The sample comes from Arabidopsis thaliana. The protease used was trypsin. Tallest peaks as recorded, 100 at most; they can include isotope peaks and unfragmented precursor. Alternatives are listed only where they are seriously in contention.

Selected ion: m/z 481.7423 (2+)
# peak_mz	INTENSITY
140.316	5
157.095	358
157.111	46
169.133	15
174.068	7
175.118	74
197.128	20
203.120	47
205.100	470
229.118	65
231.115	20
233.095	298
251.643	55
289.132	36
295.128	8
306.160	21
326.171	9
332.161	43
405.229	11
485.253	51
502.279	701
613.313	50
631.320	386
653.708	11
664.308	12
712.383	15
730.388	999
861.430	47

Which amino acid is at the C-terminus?
Residue: arginine (R).

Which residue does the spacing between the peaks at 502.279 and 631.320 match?
The interval measures 129.041 and matches glutamate (E), residue mass 129.043.

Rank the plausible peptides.
- TMVEPVMR: firm

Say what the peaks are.
* 175.118 = y1 +R
* 306.160 = y2 +M
* 405.229 = y3 +V
* 502.279 = y4 +P
* 251.643 = y4^2+
* 631.320 = y5 +E
* 730.388 = y6 +V
* 861.430 = y7 +M
* 233.095 = b2 +TM
* 332.161 = b3 +V
* 289.132 = y2-NH3
* 485.253 = y4-NH3
* 613.313 = y5-H2O
* 712.383 = y6-H2O
* 205.100 = a2
* 169.133 = internal PV-CO
* 197.128 = internal PV
* 203.120 = internal MV-CO
* 229.118 = internal VE
* 231.115 = internal MV
* 326.171 = internal VEP

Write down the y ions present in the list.
y1, y2, y3, y4, y5, y6 and y7.

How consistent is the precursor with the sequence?
The error is -2.6 ppm, given a calculated m/z of 481.7435.